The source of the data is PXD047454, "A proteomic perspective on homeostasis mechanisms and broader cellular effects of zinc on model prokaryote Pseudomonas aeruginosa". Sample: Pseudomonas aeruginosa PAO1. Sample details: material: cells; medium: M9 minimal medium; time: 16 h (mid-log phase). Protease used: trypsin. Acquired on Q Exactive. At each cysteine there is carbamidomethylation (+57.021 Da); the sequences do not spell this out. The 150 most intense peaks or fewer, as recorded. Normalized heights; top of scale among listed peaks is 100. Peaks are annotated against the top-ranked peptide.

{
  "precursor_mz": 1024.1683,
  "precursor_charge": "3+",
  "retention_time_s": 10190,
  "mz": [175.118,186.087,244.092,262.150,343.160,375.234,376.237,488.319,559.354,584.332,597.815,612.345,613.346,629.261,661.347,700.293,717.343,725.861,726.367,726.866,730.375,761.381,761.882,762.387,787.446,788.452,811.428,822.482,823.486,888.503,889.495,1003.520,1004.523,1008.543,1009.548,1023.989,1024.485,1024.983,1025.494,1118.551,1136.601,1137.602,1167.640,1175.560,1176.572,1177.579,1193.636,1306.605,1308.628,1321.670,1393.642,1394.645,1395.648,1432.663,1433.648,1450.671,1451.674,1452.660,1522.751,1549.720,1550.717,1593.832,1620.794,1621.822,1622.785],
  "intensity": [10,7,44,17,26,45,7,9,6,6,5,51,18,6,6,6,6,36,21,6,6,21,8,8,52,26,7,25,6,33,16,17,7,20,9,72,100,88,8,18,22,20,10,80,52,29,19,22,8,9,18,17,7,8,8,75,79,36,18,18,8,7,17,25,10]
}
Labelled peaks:
- 175.118: y1
- 262.150: y2
- 375.234: y3
- 488.319: y4
- 559.354: y5
- 787.446: y7
- 888.503: y8
- 1003.520: y9
- 1118.551: y10
- 1175.560: y11
- 1306.605: y12
- 1393.642: y13
- 1450.671: y14
- 1549.720: y15
- 244.092: b2
- 343.160: b3
- 612.345: b5
- 822.482: b7
- 1008.543: b9
- 1136.601: b10
- 1193.636: b11
- 1321.670: b12
- 661.347: b12++
- 725.861: b13++
- 761.381: b14++
- 1432.663: y14-H2O
- 1433.648: y14-NH3
- 717.343: b13-NH3++
- 186.087: internal QG
- 376.237: y3 iso1
- 613.346: b5 iso1
- 726.367: b13++ iso1
- 726.866: b13++ iso2
- 761.882: b14++ iso1
- 762.387: b14++ iso2
- 788.452: y7 iso1
- 823.486: b7 iso1
- 1004.523: y9 iso1
- 1009.548: b9 iso1
- 1137.602: b10 iso1
- 1176.572: y11 iso1
- 1177.579: y11 iso2
- 1394.645: y13 iso1
- 1395.648: y13 iso2
- 1451.674: y14 iso1
- 1550.717: y15 iso1
ID: DQVLRPLGEQGQEAVGSMGDDTPMAILSR, probability 99%
Molecular formula: C127H212N38O46S2
Theoretical neutral mass: 3069.4859 Da
Precursor mass error: -0.9 ppm
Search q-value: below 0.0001
Organism: Pseudomonas aeruginosa
Measured neutral mass: 3069.483 Da